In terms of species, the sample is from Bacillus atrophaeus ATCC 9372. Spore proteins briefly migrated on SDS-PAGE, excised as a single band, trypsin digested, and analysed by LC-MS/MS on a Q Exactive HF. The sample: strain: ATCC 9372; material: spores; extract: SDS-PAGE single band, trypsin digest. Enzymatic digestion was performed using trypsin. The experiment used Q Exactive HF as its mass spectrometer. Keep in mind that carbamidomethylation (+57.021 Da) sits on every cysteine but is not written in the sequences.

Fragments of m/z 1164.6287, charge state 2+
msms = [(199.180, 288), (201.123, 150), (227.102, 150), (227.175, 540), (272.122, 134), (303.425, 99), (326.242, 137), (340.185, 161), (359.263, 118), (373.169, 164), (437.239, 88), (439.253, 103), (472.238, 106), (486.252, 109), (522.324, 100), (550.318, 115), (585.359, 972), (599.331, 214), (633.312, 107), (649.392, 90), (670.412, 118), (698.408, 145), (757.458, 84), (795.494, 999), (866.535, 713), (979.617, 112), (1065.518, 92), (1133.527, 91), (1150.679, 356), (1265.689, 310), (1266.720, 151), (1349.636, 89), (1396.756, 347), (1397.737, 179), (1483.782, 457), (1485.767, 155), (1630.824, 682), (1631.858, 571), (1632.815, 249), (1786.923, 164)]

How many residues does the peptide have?
Number of residues: 22.

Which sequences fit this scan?
LIVTDGVFSMDGNIAPLPEIVK, probability 99%

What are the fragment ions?
y7 at 795.494, y5 at 585.359, y8 at 866.535, b16 at 1630.824, b2 at 227.175, y14 at 1483.782, y11 at 1150.679, y13 at 1396.756, y12 at 1265.689, a2 at 199.180, b6 at 599.331, y17 at 1786.923, internal VTDG at 373.169, internal LPE at 340.185, internal VT at 201.123, internal PE at 227.102, b7 at 698.408, b3 at 326.242, internal DGV at 272.122, y3 at 359.263, a7 at 670.412, internal PLPEI at 550.318, y9 at 979.617, internal PEIV at 439.253, internal PLPEIV at 649.392, b13 at 1349.636, internal PLPE at 437.239

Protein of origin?
8-amino-7-ketopelargonate synthase (BATR1942_06300, A0ABM5LWI7), residues 172 to 193.

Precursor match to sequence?
The theoretical value, m/z 1164.6296, yields a relative error of -0.8 ppm.

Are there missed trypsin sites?
Missed cleavages: none.